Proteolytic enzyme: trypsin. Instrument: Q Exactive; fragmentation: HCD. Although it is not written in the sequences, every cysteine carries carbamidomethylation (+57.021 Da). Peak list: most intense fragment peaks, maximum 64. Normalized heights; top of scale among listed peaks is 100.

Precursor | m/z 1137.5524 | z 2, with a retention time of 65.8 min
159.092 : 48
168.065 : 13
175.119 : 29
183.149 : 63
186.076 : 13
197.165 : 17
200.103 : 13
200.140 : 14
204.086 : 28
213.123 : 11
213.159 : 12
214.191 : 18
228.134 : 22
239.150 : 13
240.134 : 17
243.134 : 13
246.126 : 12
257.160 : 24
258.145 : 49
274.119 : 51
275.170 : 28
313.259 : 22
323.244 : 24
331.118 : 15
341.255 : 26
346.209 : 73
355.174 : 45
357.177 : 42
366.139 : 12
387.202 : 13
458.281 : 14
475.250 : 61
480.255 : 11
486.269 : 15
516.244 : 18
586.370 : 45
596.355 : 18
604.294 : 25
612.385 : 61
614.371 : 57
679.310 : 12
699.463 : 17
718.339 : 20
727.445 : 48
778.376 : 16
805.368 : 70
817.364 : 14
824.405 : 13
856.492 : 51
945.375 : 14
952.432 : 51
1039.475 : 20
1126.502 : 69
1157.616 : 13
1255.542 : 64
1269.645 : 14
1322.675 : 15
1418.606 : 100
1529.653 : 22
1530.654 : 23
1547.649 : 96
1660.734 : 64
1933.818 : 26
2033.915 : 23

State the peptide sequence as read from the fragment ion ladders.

For the precursor at m/z 1137.5524 in charge state 2+, the neutral mass is 2273.090 Da.

Take water plus a proton (19.018) as the start and read the y series from the C-terminus:
y2 275.170: +256.152 = maybe K + Q; order not shown
y3 346.209: +71.039 = A
y4 475.250: +129.041 = E
y5 604.294: +129.044 = E
y6 718.339: +114.045 = N
y7 805.368: +87.029 = S
y8 952.432: +147.064 = F
y9 1039.475: +87.043 = S
y10 1126.502: +87.027 = S
y11 1255.542: +129.040 = E
y12 1418.606: +163.064 = Y
y13 1547.649: +129.043 = E
y14 1660.734: +113.085 = L/I
Whole peptide (MH+) minus the last y ion: 613.36 = a gap (residues unknown)

b fragments, read from the N-terminus, starting with one proton (1.007):
b 341.255: +340.248 = a gap (residues unknown)
b 614.371: +273.116 = maybe C(+57.02) + L/I, or S + W; order not shown
b 727.445: +113.074 = L/I
b 856.492: +129.047 = E
b 1322.675: +466.183 = a gap (residues unknown)

Together the steps give {340.248}{273.116}LEYESSFSNEEA{256.152}, with each open stretch written as its mass. Leu and Ile weigh the same, so both are written L.

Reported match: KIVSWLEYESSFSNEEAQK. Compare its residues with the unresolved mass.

340.248 = KIV (calculated 340.247)
273.116 = SW (calculated 273.111)
256.152 = QK (calculated 256.154)
Whole peptide: calculated 2273.085 Da, measured 2273.090.

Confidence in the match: 99%
Assignments:
m/z 159.09: immonium W
m/z 200.10: internal AQ
m/z 213.16: internal IV
m/z 214.19: a2
m/z 243.13: internal LE
m/z 246.13: internal SW-CO
m/z 257.16: y2-H2O
m/z 258.15: y2-NH3
m/z 274.12: internal SW
m/z 275.17: y2
m/z 313.26: a3
m/z 323.24: b3-H2O
m/z 341.26: b3
m/z 346.21: y3
m/z 387.20: internal SWL
m/z 475.25: y4
m/z 486.27: internal IVSW
m/z 516.24: internal SWLE
m/z 586.37: a5
m/z 596.36: b5-H2O
m/z 604.29: y5
m/z 614.37: b5
m/z 718.34: y6
m/z 727.45: b6
m/z 805.37: y7
m/z 856.49: b7
m/z 952.43: y8
m/z 1039.48: y9
m/z 1126.50: y10
m/z 1255.54: y11
m/z 1322.68: b11
m/z 1418.61: y12
m/z 1529.65: y13-H2O
m/z 1530.65: y13-H2O iso1
m/z 1547.65: y13
m/z 1660.73: y14